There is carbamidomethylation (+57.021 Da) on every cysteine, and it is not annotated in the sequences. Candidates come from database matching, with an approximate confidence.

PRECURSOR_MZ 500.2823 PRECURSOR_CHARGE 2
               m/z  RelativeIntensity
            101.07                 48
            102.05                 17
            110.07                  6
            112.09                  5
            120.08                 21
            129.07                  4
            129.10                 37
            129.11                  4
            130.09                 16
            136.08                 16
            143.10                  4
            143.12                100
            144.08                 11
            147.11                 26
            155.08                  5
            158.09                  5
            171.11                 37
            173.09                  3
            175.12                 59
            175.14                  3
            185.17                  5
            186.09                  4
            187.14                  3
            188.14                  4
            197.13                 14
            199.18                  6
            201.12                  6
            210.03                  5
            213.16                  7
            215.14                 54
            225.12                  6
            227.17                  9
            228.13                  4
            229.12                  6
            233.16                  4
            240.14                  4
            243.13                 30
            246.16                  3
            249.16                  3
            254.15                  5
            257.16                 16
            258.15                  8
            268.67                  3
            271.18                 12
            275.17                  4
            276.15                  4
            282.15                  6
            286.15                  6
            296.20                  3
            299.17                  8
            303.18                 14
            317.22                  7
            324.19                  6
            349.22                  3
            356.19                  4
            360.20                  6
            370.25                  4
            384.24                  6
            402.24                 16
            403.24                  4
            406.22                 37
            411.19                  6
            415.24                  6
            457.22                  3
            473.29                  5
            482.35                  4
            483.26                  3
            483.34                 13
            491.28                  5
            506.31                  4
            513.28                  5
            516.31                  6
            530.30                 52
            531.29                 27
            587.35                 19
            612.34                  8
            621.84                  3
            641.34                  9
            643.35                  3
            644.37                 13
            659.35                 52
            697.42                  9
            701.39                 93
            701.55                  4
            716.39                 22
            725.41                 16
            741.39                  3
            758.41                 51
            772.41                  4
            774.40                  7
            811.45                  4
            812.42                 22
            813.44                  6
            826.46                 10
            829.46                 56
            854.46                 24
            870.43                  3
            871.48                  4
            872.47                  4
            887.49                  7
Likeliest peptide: GLQGIEVQR [0.40] or GLQGLEVQR [0.40] or GIQGLEVQR [0.15]
Measured neutral mass: 998.550 Da
Peak identities for the leading candidate: 143.12 -> a2, 701.39 -> y6, 175.12 -> y1, 829.46 -> y7, 101.07 -> immonium Q, 406.22 -> y7-H2O++, 171.11 -> b2, 531.29 -> y4, 812.42 -> y7-NH3, 102.05 -> immonium E, 402.24 -> y3, 303.18 -> y2, 644.37 -> y5, 271.18 -> a3, 299.17 -> b3, 415.24 -> y7++, 384.24 -> y3-H2O, 282.15 -> b3-NH3, 286.15 -> y2-NH3, 491.28 -> precursor-H2O++, 513.28 -> y4-H2O, 158.09 -> y1-NH3, 112.09 -> immonium R-NH3, 356.19 -> b4, 129.11 -> immonium R, 811.45 -> y7-H2O
Probable co-eluting peptide: EIVEGLNAR, 2+, precursor 500.77. Ions: 243.13 -> b2, 246.16 -> y2, 360.20 -> y3, 473.29 -> y4, 530.30 -> y5, 659.35 -> y6, 758.41 -> y7

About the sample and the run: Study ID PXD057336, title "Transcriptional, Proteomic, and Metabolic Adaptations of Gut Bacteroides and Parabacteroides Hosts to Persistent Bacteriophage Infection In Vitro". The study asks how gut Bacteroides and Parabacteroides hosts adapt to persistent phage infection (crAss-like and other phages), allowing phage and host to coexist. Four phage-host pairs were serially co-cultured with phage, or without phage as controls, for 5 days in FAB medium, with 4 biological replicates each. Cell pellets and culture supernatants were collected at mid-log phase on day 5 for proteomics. Digestion enzyme: trypsin. Instrument and fragmentation method: Orbitrap Exploris 480, HCD.